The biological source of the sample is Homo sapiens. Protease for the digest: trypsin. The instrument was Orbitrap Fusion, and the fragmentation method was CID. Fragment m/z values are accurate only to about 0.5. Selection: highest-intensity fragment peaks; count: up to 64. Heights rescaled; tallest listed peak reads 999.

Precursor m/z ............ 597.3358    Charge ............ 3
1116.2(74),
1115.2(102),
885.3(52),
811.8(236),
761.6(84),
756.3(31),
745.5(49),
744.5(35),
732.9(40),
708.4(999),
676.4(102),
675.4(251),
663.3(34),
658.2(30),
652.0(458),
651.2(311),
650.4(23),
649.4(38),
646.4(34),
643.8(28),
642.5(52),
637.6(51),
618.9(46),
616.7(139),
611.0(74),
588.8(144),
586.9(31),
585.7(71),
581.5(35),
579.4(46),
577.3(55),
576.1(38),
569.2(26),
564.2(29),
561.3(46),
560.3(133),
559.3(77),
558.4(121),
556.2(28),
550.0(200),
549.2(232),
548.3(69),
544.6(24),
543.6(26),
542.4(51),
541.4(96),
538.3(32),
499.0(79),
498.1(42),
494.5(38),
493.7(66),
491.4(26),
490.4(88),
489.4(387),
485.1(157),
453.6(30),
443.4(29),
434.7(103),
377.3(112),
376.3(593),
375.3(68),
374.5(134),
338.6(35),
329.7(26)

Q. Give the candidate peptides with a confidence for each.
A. (+229.16)-C(+57.02)AVPVETEWLK(+229.16)
How sure: high
Other possibilities: none in contention

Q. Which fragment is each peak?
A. 376.3 y1, 377.3 y1 13C, 489.4 y2, 490.4 y2 13C, 549.2 b8-H2O++, 558.4 b8++ or y7-H2O++, 560.3 b3, 561.3 b3 13C, 651.2 b9++, 675.4 y3, 676.4 y3 13C, 708.4 b10++

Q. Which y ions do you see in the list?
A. y1, y2 and y3.

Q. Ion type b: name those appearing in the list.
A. b3, b9 and b10.